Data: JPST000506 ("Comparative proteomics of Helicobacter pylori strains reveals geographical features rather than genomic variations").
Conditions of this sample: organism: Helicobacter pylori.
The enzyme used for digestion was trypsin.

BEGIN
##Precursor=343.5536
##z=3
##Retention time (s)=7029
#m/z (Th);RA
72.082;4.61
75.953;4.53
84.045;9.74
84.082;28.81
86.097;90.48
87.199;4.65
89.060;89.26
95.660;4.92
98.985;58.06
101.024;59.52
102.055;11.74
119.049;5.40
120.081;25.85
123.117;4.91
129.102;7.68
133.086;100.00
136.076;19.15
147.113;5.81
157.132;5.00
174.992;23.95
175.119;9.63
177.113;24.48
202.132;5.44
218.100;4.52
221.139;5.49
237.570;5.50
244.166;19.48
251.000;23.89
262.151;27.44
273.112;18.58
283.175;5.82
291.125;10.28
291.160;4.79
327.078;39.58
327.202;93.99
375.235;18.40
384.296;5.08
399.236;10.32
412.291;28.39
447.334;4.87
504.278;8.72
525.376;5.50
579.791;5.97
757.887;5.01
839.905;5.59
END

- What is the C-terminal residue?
  Residue: arginine (R).

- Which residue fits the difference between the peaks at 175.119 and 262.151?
  Peak-to-peak difference 87.032; matches serine (S), residue mass 87.032.

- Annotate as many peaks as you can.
  84.045 (immonium E-H2O), 84.082 (immonium K-NH3), 86.097 (immonium L/I), 102.055 (immonium E), 175.119 (y1), 262.151 (y2), 375.235 (y3), 384.296 (a4), 412.291 (b4), 504.278 (y4), 525.376 (b5)

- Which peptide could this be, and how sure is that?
  KGLLLELSR 99%

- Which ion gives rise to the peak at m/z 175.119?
  Assignment for m/z 175.119: y1, i.e. the last residue (R), charge 1+.

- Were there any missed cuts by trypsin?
  Missed after K1; count 1.